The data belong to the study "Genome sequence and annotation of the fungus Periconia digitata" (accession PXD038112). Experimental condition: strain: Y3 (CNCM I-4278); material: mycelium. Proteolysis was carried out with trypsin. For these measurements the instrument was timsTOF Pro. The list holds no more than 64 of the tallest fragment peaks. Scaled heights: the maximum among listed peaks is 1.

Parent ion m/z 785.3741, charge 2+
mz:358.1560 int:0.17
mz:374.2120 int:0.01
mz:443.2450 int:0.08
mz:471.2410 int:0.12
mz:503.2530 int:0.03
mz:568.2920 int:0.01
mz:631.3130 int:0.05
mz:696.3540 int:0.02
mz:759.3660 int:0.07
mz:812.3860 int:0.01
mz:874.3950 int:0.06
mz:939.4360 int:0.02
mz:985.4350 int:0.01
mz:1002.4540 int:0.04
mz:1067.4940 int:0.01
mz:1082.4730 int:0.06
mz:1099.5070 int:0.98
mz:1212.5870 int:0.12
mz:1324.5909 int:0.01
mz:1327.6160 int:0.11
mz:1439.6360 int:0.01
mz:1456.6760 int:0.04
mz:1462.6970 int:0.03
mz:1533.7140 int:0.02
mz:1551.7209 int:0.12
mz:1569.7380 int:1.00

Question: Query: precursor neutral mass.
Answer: The value is 1568.734 Da, the product of (m/z − 1.00728) and 2.

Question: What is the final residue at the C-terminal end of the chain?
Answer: Arginine, symbol R.

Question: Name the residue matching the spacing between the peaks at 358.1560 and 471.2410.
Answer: Gap 113.0850: leucine or isoleucine (L/I), residue mass 113.0841.

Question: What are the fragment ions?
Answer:
| m/z | ion |
|---|---|
| 374.2120 | y3 |
| 503.2530 | y4 |
| 631.3130 | y5 |
| 759.3660 | y6 |
| 874.3950 | y7 |
| 1002.4540 | y8 |
| 1099.5070 | y9 |
| 1212.5870 | y10 |
| 1327.6160 | y11 |
| 358.1560 | b3 |
| 471.2410 | b4 |
| 568.2920 | b5 |
| 696.3540 | b6 |
| 939.4360 | b8 |
| 1067.4940 | b9 |
| 1324.5909 | b11 |
| 985.4350 | y8-NH3 |
| 1082.4730 | y9-NH3 |
| 1439.6360 | y12-NH3 |
| 443.2450 | a4 |
| 1569.7380 | precursor |

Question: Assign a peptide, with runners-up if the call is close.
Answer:
* IEDLPQDQQEQAR: very strong

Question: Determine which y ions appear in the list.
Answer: y3, y4, y5, y6, y7, y8, y9, y10 and y11.

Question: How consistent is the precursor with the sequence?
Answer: Theoretical m/z 785.3788; mass error -6.0 ppm.

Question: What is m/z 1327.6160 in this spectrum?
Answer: You are looking at y11 at m/z 1327.6160, which corresponds to the last 11 residues (DLPQDQQEQAR), charge 1+.